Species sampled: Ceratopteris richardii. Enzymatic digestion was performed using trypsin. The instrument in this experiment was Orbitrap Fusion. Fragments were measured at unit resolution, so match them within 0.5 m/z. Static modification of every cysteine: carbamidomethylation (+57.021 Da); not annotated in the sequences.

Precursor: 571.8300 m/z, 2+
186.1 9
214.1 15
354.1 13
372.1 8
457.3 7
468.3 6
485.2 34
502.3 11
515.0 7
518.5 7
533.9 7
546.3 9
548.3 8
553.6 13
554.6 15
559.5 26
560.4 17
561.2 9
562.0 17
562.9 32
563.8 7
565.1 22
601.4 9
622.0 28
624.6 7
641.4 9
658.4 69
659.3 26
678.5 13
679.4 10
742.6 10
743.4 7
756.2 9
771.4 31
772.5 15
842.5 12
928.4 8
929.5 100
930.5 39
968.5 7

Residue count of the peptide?
It has 11 residues.

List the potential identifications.
NVSAIGVDLVR (confidence 0.99)

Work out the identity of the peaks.
502.3: y4
601.4: y5
658.4: y6
771.4: y7
842.5: y8
929.5: y9
515.0: y10++
214.1: b2
372.1: b4
485.2: b5
641.4: b7
756.2: b8
968.5: b10
354.1: b4-H2O
468.3: b5-NH3
186.1: a2
457.3: a5
562.9: precursor-H2O++
659.3: y6 isotope
772.5: y7 isotope
930.5: y9 isotope

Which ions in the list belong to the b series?
b2, b4, b5, b7, b8 and b10.